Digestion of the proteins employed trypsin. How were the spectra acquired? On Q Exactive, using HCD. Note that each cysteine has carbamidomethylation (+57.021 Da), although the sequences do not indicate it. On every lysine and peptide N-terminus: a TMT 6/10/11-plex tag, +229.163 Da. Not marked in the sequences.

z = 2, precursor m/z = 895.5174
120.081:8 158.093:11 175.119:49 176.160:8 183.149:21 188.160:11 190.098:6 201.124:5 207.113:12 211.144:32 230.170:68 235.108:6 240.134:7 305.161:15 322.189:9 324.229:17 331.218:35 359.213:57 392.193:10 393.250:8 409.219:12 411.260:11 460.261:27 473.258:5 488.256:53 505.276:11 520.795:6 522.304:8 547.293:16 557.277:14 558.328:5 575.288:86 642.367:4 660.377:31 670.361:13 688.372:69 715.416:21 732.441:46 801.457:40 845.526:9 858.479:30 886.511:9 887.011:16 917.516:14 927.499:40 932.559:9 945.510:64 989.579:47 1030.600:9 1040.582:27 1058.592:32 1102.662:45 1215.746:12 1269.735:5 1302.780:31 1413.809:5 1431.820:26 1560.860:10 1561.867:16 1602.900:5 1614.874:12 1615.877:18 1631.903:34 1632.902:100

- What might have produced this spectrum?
  1. EESILGSIPLLSFR | 99%

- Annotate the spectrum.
  120.081 immonium F, 158.093 y1-NH3, 175.119 y1, 183.149 int. IP-CO, 201.124 int. SI, 207.113 int. SF-CO, 211.144 int. IP, 230.170 intact tag, 235.108 int. SF, 305.161 y2-NH3, 322.189 y2, 324.229 int. IPL, 331.218 a1, 359.213 b1, 392.193 y3-NH3, 409.219 y3, 411.260 int. SIPL, 460.261 a2, 488.256 b2, 505.276 y4-NH3, 522.304 y4, 547.293 a3, 557.277 b3-H2O, 558.328 int. PLLSF, 575.288 b3, 660.377 a4, 670.361 b4-H2O, 688.372 b4, 715.416 y6-NH3, 732.441 y6, 801.457 b5, 845.526 y7, 858.479 b6, 886.511 p-H2O++, 887.011 p-NH3++, 917.516 a7, 927.499 b7-H2O, 932.559 y8, 945.510 b7, 989.579 y9, 1030.600 a8, 1040.582 b8-H2O, 1058.592 b8, 1102.662 y10, 1215.746 y11, 1302.780 y12, 1413.809 y13-H2O, 1431.820 y13

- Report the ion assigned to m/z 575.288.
  Peak at m/z 575.288, assigned b3: the first 3 residues (EES), charge 1+.